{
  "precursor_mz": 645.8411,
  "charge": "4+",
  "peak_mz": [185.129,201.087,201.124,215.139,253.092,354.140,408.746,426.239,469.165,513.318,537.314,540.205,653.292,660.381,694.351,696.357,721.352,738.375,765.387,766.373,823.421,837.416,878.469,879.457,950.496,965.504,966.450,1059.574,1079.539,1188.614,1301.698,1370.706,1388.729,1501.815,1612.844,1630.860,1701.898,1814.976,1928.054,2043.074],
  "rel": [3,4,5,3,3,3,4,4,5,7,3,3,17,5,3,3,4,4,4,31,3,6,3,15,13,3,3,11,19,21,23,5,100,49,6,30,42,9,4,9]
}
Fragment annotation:
b2 185.129
int AE 201.087
int IS 201.124
int HD 253.092
int DTH 354.140
y7^2+ 408.746
int DTHD 469.165
y5 513.318
b6 653.292
y6 660.381
a7 738.375
b7 766.373
b8 879.457
b9 950.496
y9 1059.574
b10 1079.539
y10 1188.614
y11 1301.698
y12 1388.729
y13 1501.815
y14-18 1612.844
y14 1630.860
y15 1701.898
y16 1814.976
y17 1928.054
y18 2043.074
Top candidate: LADTHDLLAEISLENERFPAAVR
Conf.: 99%
Calculated monoisotopic mass: 2579.3344 Da
Error: +0.4 ppm
Share of listed intensity explained: 90%
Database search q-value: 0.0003
Protein's organism: Verticillium dahliae
Neutral mass: 2579.335 Da
Residues whose order the peaks leave open: L1-A2, D3-H5, N15-E16, P19-R23

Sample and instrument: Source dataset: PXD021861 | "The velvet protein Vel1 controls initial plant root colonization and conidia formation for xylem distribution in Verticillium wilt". The sample comes from Verticillium dahliae JR2. Sample conditions: strain: JR2; material: mycelium; medium: potato dextrose medium; time: 72 h growth; extract: GFP-Trap affinity pull-down. The proteins had been digested by trypsin. Data acquired on Q Exactive HF. Charge deconvolution was applied to those fragments whose charge was readable.